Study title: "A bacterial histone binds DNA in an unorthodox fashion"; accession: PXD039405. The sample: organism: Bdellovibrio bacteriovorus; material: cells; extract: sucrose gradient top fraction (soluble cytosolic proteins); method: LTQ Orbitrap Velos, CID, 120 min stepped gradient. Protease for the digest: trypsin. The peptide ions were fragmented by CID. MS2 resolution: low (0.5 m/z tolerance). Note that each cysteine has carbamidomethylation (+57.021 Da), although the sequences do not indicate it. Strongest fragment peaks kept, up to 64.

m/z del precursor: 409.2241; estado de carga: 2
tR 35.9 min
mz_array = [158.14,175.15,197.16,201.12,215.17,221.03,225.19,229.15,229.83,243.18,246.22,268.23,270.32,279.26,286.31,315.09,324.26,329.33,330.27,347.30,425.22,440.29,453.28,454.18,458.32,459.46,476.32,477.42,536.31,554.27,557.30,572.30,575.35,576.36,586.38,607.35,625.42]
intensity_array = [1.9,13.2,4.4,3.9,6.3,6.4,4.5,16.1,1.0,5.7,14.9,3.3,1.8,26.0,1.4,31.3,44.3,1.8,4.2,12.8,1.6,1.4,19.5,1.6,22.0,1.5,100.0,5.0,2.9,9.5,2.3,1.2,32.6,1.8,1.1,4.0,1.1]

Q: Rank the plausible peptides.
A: EIVETAR
Reliability: very high

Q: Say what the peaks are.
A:
175.15: y(1)
215.17: a(2)
225.19: b(2)-H2O
229.15: y(2)-NH3
243.18: b(2)
246.22: y(2)
279.26: y(5)-H2O++
324.26: b(3)-H2O
330.27: y(3)-NH3
347.30: y(3)
453.28: b(4)-H2O
454.18: b(4)-H2O M+1
458.32: y(4)-H2O
459.46: y(4)-H2O M+1
476.32: y(4)
477.42: y(4) M+1
554.27: b(5)-H2O
557.30: y(5)-H2O
572.30: b(5)
575.35: y(5)
576.36: y(5) M+1

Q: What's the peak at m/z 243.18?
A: The peak at m/z 243.18 is the ion b(2), which here means the first 2 residues (EI), charge 1+.